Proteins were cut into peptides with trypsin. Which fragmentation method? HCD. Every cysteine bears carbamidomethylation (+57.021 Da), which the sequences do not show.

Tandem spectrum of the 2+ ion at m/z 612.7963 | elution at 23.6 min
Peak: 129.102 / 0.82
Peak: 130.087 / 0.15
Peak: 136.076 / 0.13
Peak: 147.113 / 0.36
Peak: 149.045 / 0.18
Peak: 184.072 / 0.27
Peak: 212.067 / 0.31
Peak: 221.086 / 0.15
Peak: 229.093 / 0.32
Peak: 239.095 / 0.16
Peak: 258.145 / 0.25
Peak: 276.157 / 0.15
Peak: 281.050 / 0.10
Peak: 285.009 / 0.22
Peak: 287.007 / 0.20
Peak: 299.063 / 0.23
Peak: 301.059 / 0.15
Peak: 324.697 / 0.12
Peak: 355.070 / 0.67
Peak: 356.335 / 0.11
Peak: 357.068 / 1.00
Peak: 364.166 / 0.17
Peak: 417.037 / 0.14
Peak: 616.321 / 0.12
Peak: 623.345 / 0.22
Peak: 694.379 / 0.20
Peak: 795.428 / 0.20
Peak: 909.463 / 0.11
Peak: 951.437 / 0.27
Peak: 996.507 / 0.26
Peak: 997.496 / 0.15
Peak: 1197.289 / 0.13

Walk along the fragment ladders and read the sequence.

For precursor m/z 612.7963 and charge 2+: neutral mass 1223.578 Da.

y ions: C-terminus first, starting mass water plus a proton (19.018):
y1 147.113: +128.095 = K
y2 276.157: +129.044 = E
y? 623.345: +347.188 = a stretch of undetermined residues
y? 694.379: +71.034 = A
y? 795.428: +101.049 = T
y? 909.463: +114.035 = N
y? 996.507: +87.044 = S
Difference between MH+ and the last y ion: 228.08 = a gap that fits M + P, or N + N (order open)

What the steps support is {228.08}SNTA{347.188}EK; they leave the rest open.

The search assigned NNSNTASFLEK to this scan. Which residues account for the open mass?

- NN: calculated 228.086, observed 228.08
- SFL: calculated 347.185, observed 347.188
Calculated mass 1223.578 Da; observed 1223.578 Da.

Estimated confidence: high
Ion assignments:
- 147.113: y1
- 276.157: y2
- 623.345: y5
- 694.379: y6
- 795.428: y7
- 909.463: y8
- 996.507: y9
- 229.093: b2
- 129.102: y1-H2O
- 130.087: y1-NH3
- 258.145: y2-H2O
- 212.067: b2-NH3